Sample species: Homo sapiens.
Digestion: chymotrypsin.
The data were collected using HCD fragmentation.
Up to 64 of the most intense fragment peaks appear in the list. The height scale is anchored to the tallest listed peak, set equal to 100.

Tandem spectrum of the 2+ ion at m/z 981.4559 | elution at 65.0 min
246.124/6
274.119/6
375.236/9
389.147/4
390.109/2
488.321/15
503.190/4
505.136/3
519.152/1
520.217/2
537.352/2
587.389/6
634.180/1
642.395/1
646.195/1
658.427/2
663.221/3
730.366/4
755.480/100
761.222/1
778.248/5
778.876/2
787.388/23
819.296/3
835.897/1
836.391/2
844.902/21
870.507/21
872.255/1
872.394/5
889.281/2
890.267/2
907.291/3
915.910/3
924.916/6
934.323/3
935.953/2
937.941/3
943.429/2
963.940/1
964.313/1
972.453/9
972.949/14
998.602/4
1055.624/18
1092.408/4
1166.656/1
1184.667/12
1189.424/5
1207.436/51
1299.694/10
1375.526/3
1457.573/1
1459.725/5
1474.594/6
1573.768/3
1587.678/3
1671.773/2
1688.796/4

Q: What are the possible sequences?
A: {"SWDNC[Carbamidomethyl]DEGKDPAVIRSL": "high, 99%"}

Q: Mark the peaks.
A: {"y3+ +RSL": 375.236, "y4+ +I": 488.321, "y5+ +V": 587.389, "y6+ +A": 658.427, "y7+ +P": 755.480, "y8+ +D": 870.507, "y9+ +K": 998.602, "y10+ +G": 1055.624, "y11+ +E": 1184.667, "y12+ +D": 1299.694, "y13+ +C[Carbamidomethyl]": 1459.725, "y13++": 730.366, "y14+ +N": 1573.768, "y14++": 787.388, "y15+ +D": 1688.796, "y15++": 844.902, "y16++ +W": 937.941, "b2+ +SW": 274.119, "b3+ +D": 389.147, "b4+ +N": 503.190, "b5+ +C[Carbamidomethyl]": 663.221, "b6+ +D": 778.248, "b7+ +E": 907.291, "b8+ +G": 964.313, "b9+ +K": 1092.408, "b10+ +D": 1207.436, "b12+ +PA": 1375.526, "b13+ +V": 1474.594, "b14+ +I": 1587.678, "b15++ +R": 872.394, "b16++ +S": 915.910, "y11-H2O+": 1166.656, "y14-NH3++": 778.876, "y15-NH3+": 1671.773, "y15-H2O++": 835.897, "y15-NH3++": 836.391, "b5-NH3+": 646.195, "b6-NH3+": 761.222, "b7-H2O+": 889.281, "b7-NH3+": 890.267, "b10-H2O+": 1189.424, "b13-NH3+": 1457.573, "a2+": 246.124, "prec-H2O++": 972.453, "prec-NH3++": 972.949, "int. DNC[Carbamidomethyl]": 390.109, "int. DNC[Carbamidomethyl]D": 505.136, "int. NC[Carbamidomethyl]DE": 519.152, "int. PAVIR": 537.352}

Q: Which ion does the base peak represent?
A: Peak m/z 755.480 -> y7+: the last 7 residues (PAVIRSL), charge 1+.

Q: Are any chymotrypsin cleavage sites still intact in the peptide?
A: 1 in total, after W2.

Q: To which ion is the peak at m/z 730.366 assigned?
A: The ion at m/z 730.366 is y13++, corresponding to the last 13 residues (CDEGKDPAVIRSL), charge 2+.